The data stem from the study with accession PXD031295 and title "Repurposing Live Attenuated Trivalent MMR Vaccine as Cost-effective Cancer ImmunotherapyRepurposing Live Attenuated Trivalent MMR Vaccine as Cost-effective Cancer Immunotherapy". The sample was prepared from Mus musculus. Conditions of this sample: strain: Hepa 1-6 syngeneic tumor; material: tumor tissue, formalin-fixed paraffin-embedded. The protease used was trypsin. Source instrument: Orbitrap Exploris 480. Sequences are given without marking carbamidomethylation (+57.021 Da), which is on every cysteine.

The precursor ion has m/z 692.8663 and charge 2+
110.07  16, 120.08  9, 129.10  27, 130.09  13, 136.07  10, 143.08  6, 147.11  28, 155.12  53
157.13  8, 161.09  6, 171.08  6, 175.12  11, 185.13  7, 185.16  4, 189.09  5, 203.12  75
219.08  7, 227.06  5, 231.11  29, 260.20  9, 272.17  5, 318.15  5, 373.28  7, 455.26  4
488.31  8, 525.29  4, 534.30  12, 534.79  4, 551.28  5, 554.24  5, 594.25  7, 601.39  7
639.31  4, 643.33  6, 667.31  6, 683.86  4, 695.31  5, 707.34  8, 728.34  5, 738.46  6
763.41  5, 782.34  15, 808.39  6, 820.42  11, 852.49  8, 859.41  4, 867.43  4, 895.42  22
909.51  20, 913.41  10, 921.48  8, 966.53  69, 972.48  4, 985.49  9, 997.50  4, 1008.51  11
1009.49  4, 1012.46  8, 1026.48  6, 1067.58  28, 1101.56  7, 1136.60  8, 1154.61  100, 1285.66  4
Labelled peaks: y1 (147.11); y2 (260.20); y3 (373.28); y4 (488.31); y5 (601.39); y6 (738.46); y8 (852.49); y9 (909.51); y9^2 (455.26); y10 (966.53); y11 (1067.58); y11^2 (534.30); y12 (1154.61); y13 (1285.66); y13^2 (643.33); b2 (231.11); b3 (318.15); b11 (1012.46); y1-H2O (129.10); y1-NH3 (130.09); y11-H2O^2 (525.29); y12-H2O (1136.60); a2 (203.12); parent-H2O^2 (683.86); int. ST-CO (161.09); int. ST-H2O (171.08); int. ST (189.09); int. MS (219.08); imm H (110.07)
Best match: VMSTGGGGHLDLLK, probability 99%
Modified residues: none | Formula: C59H101N17O19S | Monoisotopic mass: 1383.7180 Da | Backbone bonds with an ion: 12 of 13 | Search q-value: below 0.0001 | Protein: Polyunsaturated fatty acid lipoxygenase ALOX15 (Alox15, P39654) | Protein positions: 418-431 | Organism: Mus musculus